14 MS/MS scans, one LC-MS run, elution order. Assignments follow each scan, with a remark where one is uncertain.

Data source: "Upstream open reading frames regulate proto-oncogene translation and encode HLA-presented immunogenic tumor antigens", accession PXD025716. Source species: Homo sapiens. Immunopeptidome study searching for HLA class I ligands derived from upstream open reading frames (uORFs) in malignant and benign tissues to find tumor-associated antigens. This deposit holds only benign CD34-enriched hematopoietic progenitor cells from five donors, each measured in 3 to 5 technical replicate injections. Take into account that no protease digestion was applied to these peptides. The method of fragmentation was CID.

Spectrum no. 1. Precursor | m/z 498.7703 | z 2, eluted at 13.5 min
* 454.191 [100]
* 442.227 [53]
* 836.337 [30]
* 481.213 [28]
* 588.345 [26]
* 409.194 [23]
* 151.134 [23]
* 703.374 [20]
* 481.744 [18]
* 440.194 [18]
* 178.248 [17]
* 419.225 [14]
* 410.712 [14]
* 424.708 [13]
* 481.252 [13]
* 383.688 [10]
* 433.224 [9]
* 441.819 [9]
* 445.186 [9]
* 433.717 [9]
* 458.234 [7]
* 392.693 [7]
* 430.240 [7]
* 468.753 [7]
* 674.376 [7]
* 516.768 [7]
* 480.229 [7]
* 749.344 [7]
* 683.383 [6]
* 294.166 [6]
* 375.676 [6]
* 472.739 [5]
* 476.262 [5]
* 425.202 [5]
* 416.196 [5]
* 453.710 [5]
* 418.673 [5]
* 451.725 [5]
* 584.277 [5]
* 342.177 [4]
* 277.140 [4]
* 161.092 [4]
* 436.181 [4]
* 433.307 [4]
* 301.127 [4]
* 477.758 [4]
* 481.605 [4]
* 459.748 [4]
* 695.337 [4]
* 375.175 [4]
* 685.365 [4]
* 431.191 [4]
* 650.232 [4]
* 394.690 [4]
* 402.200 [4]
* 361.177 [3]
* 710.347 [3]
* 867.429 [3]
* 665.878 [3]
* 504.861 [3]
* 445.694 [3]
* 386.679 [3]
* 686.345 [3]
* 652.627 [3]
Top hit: HRDLSRAAA
Conf.: 0.90
Alternative assignments: HRDRSNVL, probability 0.05
Molecular formula: C40H69N17O13
Share of listed intensity explained: 16%
Fragment annotation (top candidate): 161.09: y2+; 277.14: b2-NH3+; 294.17: b2+; 409.19: b3+; 430.24: y8++; 458.23: y5-NH3+; 588.35: y6+; 685.37: y7-H2O+; 686.35: y7-NH3+; 703.37: y7+

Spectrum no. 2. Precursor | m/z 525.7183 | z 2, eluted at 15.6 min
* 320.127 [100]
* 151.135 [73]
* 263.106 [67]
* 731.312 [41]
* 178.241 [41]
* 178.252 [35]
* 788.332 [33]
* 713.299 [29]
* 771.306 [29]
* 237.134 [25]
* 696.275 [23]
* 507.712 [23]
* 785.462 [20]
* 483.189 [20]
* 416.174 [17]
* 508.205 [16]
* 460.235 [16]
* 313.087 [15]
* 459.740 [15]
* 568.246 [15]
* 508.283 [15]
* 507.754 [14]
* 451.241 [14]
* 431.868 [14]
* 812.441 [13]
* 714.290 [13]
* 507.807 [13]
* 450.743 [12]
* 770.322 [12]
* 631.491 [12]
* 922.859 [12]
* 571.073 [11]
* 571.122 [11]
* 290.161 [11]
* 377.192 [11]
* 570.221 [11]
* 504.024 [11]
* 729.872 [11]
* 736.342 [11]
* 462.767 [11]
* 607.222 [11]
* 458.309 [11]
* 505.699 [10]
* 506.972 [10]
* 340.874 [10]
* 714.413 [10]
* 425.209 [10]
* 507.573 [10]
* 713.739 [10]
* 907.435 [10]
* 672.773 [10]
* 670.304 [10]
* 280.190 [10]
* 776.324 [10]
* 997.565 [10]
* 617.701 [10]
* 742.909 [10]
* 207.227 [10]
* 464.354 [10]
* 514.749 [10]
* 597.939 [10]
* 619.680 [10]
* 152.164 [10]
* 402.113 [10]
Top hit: QHQSSYGPM[+15.9949]
Conf.: 0.99
Molecular formula: C43H63N13O16S
Share of listed intensity explained: 32%
Fragment annotation: 263.11: y2+; 320.13: y3+; 483.19: y4+; 568.25: b5+; 570.22: y5+; 713.30: b6-H2O+; 714.29: b6-NH3+; 731.31: b6+; 770.32: b7-H2O+; 771.31: b7-NH3+; 788.33: b7+

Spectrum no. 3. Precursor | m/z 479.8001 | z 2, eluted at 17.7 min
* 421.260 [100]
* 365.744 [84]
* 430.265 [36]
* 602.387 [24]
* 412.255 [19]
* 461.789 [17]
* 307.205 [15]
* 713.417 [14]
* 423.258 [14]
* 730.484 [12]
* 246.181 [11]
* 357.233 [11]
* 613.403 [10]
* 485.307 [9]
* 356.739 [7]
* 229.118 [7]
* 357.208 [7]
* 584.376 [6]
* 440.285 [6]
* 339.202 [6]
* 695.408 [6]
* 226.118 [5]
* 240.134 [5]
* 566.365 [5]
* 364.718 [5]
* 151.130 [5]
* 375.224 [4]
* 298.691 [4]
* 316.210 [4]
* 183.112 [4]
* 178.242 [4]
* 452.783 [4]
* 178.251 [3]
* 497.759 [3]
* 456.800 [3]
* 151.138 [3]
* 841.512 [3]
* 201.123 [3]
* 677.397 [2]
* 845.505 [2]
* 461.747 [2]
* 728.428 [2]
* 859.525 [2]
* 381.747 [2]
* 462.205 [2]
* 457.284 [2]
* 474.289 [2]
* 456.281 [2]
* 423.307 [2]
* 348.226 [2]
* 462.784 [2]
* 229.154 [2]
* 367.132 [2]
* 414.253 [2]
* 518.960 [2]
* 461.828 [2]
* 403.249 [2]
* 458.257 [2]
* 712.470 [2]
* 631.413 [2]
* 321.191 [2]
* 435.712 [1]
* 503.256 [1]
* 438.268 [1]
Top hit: LDKKVEKV
Conf.: 0.99
Molecular formula: C43H79N11O13
Share of listed intensity explained: 66%
Fragment annotation: 201.12: a2+; 229.12: b2+; 229.15: y2-NH3+; 246.18: y2+; 339.20: b3-H2O+; 356.74: y6-H2O++; 357.23: y6-NH3++; 365.74: y6++; 375.22: y3+; 412.26: b7-H2O++; 414.25: y7-H2O++; 421.26: b7++; 423.26: y7++; 456.28: y4-H2O+; 474.29: y4+; 485.31: b4+; 566.37: b5-H2O+; 584.38: b5+; 602.39: y5+; 695.41: b6-H2O+; 712.47: y6-H2O+; 713.42: b6+; 730.48: y6+; 841.51: b7+; 845.51: y7+

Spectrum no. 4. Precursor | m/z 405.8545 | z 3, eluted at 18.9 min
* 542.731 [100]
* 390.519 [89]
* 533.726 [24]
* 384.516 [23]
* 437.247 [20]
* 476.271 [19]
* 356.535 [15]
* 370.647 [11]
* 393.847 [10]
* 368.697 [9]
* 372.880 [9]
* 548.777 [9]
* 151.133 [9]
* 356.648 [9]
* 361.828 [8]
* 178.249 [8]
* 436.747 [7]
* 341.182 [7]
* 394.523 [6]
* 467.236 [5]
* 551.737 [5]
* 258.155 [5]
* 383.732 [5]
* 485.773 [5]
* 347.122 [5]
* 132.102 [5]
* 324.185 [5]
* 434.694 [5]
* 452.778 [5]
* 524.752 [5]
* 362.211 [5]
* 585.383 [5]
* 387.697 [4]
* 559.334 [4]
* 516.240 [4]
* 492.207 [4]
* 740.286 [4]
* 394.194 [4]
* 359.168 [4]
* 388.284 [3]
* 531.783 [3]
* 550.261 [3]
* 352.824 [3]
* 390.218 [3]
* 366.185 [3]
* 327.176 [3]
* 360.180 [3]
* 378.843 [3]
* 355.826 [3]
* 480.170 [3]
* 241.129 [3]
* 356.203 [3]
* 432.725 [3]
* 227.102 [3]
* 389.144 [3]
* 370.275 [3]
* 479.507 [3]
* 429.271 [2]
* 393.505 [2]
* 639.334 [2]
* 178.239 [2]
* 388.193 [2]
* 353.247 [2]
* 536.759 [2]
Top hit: LHPQENDCFI
Conf.: 0.60
Alternative assignments: none of these, probability 0.40
Fragment annotation: 132.10: y1+; 360.18: b6++; 476.27: b4+; 533.73: b9-H2O++; 542.73: b9++; 551.74: y9++; 740.29: y6+

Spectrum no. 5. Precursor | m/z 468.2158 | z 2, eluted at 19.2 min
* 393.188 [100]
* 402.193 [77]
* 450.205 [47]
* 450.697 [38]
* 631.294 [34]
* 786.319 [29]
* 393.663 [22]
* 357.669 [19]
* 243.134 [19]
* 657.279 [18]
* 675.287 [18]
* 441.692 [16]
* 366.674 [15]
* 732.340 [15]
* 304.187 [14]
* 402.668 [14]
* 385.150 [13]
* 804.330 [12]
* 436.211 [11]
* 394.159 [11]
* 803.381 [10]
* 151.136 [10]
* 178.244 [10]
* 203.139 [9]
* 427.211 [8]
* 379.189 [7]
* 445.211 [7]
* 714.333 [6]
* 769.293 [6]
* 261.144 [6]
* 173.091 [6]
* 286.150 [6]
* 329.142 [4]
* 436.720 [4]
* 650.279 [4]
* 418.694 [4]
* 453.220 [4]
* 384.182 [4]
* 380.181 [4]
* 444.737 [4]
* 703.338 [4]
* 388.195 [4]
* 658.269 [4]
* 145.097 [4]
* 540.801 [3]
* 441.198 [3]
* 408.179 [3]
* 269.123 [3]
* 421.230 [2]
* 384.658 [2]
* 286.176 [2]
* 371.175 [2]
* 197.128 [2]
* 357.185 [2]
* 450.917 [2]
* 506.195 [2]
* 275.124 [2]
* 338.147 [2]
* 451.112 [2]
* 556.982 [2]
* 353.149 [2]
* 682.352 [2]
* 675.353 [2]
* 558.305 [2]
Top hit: ERANGM[+15.9949]EL
Conf.: 0.98
Molecular formula: C36H62N12O15S
Share of listed intensity explained: 24%
Fragment annotation: 243.13: y2-H2O+; 261.14: y2+; 269.12: b2-NH3+; 286.15: b2+; 329.14: b6-H2O++; 338.15: b6++; 357.19: b3+; 393.66: b7-H2O++; 394.16: b7-NH3++; 402.67: b7++; 408.18: y3+; 453.22: b4-H2O+; 650.28: y6+; 657.28: b6-H2O+; 675.29: b6+; 786.32: b7-H2O+; 804.33: b7+
Probably mixed in: HHEAGVTAL/2 at m/z 467.74, with 203.14: y2+; 275.12: b2+; 304.19: y3+; 631.29: b6+; 732.34: b7+; 803.38: b8+

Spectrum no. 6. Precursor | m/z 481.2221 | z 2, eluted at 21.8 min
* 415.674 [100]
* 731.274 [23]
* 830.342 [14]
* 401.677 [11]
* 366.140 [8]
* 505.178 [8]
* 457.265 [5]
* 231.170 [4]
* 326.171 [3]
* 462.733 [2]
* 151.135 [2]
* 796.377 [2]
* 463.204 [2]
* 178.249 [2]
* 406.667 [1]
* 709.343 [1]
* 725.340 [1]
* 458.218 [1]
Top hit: HHDDPEVL
Conf.: 0.90
Molecular formula: C41H60N12O15
Share of listed intensity explained: 88%
Fragment annotation: 231.17: y2+; 326.17: internal PEV; 366.14: b6++; 406.67: b7-H2O++; 415.67: b7++; 457.27: y4+; 505.18: b4+; 731.27: b6+; 830.34: b7+

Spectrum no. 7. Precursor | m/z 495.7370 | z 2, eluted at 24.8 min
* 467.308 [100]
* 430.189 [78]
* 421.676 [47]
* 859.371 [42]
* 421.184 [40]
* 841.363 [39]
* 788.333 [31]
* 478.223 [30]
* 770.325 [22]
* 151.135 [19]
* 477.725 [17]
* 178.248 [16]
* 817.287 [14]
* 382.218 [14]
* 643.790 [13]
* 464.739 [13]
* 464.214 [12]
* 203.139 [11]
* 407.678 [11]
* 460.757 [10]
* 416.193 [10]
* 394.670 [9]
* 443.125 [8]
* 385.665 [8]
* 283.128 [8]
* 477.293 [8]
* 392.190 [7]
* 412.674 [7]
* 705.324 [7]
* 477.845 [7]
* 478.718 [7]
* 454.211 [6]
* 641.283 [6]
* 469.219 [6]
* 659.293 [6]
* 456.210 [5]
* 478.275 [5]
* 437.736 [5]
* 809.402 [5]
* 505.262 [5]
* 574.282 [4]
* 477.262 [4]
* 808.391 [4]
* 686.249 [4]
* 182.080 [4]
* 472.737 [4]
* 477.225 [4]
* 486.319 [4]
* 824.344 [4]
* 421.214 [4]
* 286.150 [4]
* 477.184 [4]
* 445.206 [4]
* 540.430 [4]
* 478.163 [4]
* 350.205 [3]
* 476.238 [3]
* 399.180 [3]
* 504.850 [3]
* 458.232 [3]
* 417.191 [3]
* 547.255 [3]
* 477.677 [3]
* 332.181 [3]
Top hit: ERMAGNEAL
Conf.: 0.99
Molecular formula: C39H67N13O15S
Share of listed intensity explained: 45%
Fragment annotation: 203.14: y2+; 286.15: b2+; 332.18: y3+; 385.67: b7-H2O++; 394.67: b7++; 399.18: b3-H2O+; 417.19: b3+; 421.18: b8-H2O++; 421.68: b8-NH3++; 430.19: b8++; 574.28: y6+; 641.28: b6-H2O+; 659.29: b6+; 705.32: y7+; 770.33: b7-H2O+; 788.33: b7+; 841.36: b8-H2O+; 859.37: b8+

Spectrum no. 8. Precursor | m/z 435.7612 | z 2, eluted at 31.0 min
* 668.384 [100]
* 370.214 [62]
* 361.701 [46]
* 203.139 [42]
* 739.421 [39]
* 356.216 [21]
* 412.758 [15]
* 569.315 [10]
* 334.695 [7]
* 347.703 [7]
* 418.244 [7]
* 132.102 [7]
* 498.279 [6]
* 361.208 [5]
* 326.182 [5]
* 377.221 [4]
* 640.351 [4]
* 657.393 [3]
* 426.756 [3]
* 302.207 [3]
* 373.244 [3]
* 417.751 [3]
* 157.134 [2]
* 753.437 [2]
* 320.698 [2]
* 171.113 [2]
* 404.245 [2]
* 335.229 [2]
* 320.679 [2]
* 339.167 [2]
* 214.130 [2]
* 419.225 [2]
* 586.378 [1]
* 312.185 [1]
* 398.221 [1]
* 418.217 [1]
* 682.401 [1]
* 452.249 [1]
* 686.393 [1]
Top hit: GRVGQAVAL
Conf.: 0.98
Molecular formula: C37H67N13O11
Share of listed intensity explained: 66%
Fragment annotation: 132.10: y1+; 171.11: internal AV; 203.14: y2+; 214.13: b2+; 302.21: y3+; 326.18: b7-NH3++; 334.70: b7++; 361.21: b8-H2O++; 361.70: b8-NH3++; 373.24: y4+; 426.76: p-H2O++; 498.28: b5+; 569.32: b6+; 657.39: y7+; 668.38: b7+; 739.42: b8+

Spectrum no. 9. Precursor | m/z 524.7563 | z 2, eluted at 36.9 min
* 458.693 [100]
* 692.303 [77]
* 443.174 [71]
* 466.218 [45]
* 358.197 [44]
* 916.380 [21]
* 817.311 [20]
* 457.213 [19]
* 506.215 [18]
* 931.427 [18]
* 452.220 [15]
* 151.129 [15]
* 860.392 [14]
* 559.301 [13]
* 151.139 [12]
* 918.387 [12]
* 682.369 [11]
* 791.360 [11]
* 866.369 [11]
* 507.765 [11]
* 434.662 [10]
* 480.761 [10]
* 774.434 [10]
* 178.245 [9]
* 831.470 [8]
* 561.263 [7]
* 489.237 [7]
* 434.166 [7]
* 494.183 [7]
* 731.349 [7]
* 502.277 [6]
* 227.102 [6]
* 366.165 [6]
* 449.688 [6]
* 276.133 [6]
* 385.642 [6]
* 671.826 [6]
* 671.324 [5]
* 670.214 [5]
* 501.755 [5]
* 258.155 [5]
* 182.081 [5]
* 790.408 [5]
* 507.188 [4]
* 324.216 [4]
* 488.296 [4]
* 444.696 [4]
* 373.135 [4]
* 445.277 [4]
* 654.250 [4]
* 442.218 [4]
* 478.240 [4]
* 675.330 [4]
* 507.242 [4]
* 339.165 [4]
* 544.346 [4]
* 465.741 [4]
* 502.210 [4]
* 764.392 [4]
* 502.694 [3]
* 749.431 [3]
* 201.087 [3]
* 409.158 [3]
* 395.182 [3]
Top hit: TRMGIGDEAV
Conf.: 0.99
Molecular formula: C42H73N13O16S
Share of listed intensity explained: 17%
Fragment annotation: 258.16: b2+; 457.21: b9-H2O++; 466.22: b9++; 559.30: b5+; 731.35: b7+; 791.36: y8+; 860.39: b8+; 931.43: b9+
Probably mixed in: FQTEVGKQL/2 at m/z 525.28, with 276.13: b2+; 445.28: y4+; 544.35: y5+; 774.43: y7+; 790.41: b7+

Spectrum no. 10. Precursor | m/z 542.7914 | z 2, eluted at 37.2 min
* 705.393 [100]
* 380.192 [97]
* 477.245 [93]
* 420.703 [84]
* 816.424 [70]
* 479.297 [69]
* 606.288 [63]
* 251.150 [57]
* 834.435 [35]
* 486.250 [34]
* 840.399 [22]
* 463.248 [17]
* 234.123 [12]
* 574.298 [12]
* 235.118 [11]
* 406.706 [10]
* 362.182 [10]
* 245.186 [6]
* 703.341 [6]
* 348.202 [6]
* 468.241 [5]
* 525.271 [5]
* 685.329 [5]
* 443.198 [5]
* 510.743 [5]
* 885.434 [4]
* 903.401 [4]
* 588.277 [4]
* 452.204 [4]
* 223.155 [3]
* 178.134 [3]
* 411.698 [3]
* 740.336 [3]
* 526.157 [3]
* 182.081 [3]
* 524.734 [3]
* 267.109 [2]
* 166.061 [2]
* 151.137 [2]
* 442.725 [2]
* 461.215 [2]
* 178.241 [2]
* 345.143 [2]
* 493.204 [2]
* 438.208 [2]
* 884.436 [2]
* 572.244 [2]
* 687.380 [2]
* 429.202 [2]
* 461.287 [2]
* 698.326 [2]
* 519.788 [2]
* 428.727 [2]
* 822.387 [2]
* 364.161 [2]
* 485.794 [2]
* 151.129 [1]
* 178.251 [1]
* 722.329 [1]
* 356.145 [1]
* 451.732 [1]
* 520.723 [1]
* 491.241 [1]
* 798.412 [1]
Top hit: IHEPEPHIL
Conf.: 0.99
Molecular formula: C50H77N13O14
Share of listed intensity explained: 88%
Fragment annotation: 223.16: a2+; 235.12: internal PH; 245.19: y2+; 251.15: b2+; 267.11: internal HE; 348.20: internal PHI; 356.15: internal EPE; 362.18: b3-H2O+; 364.16: internal HEP; 380.19: b3+; 411.70: b7-H2O++; 420.70: b7++; 461.22: internal PEPH; 461.29: y4-H2O+; 468.24: b8-H2O++; 477.25: b4+; 479.30: y4+; 486.25: y8++; 493.20: internal HEPE; 574.30: internal PEPHI; 588.28: b5-H2O+; 606.29: b5+; 685.33: b6-H2O+; 687.38: y6-H2O+; 703.34: b6+; 705.39: y6+; 816.42: y7-H2O+; 822.39: b7-H2O+; 834.44: y7+; 840.40: b7+

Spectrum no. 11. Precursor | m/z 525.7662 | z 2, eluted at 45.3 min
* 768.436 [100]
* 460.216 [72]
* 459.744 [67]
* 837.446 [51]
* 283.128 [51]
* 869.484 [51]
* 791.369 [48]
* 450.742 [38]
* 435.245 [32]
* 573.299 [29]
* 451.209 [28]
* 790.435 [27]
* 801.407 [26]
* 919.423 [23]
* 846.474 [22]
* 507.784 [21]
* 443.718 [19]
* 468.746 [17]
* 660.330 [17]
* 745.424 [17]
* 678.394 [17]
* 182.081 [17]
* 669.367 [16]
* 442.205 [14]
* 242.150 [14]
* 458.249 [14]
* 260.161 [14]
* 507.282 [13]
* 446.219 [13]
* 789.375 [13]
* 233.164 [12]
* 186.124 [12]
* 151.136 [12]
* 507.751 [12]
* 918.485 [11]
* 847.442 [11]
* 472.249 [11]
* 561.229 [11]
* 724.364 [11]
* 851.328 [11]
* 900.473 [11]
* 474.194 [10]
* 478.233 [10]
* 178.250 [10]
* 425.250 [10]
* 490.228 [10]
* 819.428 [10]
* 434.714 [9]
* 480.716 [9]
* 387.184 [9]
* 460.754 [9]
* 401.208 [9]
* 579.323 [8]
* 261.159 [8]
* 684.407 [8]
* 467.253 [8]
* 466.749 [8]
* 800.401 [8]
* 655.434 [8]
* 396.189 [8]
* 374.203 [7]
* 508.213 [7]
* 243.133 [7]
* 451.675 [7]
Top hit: SRDLTSMQL
Conf.: 0.99
Molecular formula: C42H75N13O16S
Share of listed intensity explained: 25%
Fragment annotation: 242.15: y2-H2O+; 243.13: y2-NH3+; 260.16: y2+; 387.18: b7-H2O++; 396.19: b7++; 451.21: b8-H2O++; 460.22: b8++; 472.25: b4+; 478.23: y4+; 573.30: b5+; 660.33: b6+; 789.38: y7-H2O+; 791.37: b7+; 919.42: b8+

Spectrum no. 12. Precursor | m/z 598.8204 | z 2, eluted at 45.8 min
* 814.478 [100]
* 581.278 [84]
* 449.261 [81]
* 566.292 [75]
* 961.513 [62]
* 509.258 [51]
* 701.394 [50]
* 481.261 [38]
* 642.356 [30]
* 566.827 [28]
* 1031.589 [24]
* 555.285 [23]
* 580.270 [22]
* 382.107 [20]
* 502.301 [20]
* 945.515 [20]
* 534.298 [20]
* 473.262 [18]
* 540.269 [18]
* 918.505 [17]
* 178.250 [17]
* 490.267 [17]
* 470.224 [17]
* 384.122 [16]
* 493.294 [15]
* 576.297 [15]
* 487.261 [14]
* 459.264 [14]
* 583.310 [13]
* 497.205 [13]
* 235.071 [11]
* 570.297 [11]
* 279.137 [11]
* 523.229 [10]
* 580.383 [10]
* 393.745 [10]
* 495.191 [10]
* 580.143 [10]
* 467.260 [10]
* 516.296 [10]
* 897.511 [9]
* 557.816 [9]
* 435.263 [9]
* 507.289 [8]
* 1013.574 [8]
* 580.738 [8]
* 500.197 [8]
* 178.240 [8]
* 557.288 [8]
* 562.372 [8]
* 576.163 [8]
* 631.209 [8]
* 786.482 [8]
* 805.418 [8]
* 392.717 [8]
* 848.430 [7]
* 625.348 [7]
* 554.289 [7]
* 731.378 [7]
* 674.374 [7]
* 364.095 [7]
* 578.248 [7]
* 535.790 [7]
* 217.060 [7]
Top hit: ERIKDYLLM[+15.9949]
Conf.: 0.90
Molecular formula: C53H89N13O16S
Share of listed intensity explained: 14%
Fragment annotation: 279.14: y2+; 502.30: y8-CH4SO++; 507.29: b8-H2O++; 516.30: b8++; 534.30: y8++; 555.29: y4+; 642.36: b5+; 805.42: b6+; 918.51: b7+; 1013.57: b8-H2O+; 1031.59: b8+

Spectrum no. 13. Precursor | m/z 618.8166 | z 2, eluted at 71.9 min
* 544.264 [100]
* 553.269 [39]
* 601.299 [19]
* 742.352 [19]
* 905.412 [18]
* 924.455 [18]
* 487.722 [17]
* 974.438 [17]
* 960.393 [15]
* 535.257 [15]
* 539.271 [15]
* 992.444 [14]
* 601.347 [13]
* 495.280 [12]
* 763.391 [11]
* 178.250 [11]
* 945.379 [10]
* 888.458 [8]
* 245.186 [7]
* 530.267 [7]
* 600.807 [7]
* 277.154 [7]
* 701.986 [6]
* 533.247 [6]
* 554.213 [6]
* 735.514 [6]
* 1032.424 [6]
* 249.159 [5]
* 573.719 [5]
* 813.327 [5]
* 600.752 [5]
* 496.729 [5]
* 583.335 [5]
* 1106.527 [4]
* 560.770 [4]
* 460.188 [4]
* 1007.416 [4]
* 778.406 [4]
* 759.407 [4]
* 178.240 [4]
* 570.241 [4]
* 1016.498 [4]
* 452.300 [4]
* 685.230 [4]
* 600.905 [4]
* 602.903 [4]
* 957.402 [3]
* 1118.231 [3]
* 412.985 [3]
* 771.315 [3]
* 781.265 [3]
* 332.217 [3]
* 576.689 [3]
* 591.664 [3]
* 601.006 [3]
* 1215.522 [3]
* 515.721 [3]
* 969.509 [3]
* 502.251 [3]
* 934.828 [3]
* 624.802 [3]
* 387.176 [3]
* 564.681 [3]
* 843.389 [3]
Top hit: QHFDTIYSIL
Conf.: 0.90
Molecular formula: C58H85N13O17
Share of listed intensity explained: 47%
Fragment annotation: 245.19: y2+; 249.16: internal IY-CO; 277.15: internal IY; 332.22: y3+; 487.72: b8-H2O++; 495.28: y4+; 496.73: b8++; 544.26: b9-H2O++; 553.27: b9++; 742.35: b6+; 905.41: b7+; 974.44: b8-H2O+; 992.44: b8+

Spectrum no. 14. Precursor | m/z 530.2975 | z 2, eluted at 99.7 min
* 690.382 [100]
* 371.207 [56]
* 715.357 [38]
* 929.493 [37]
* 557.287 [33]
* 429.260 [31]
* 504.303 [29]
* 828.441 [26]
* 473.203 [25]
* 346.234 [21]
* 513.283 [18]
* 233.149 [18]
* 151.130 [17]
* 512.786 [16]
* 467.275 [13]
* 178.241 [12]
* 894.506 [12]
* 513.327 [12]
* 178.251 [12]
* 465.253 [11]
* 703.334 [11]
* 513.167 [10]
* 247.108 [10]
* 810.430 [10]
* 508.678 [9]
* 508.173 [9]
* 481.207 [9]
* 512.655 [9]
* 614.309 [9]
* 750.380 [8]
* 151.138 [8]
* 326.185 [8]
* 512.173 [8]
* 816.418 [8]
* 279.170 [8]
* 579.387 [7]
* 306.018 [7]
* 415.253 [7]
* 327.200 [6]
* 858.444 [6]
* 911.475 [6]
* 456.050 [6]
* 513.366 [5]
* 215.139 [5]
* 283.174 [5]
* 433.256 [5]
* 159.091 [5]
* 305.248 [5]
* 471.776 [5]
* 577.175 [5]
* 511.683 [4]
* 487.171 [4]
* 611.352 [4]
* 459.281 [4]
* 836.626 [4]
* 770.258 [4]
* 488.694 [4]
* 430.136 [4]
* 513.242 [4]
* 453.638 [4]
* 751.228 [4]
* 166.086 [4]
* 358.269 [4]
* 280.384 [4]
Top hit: LPVIGVWEF
Conf.: 0.85
Alternative assignments: none of these, probability 0.15
Molecular formula: C54H78N10O12
Share of listed intensity explained: 6%
Fragment annotation: 159.09: imm(W); 166.09: y1+; 481.21: y3+; 579.39: b6+; 750.38: y6+; 894.51: b8+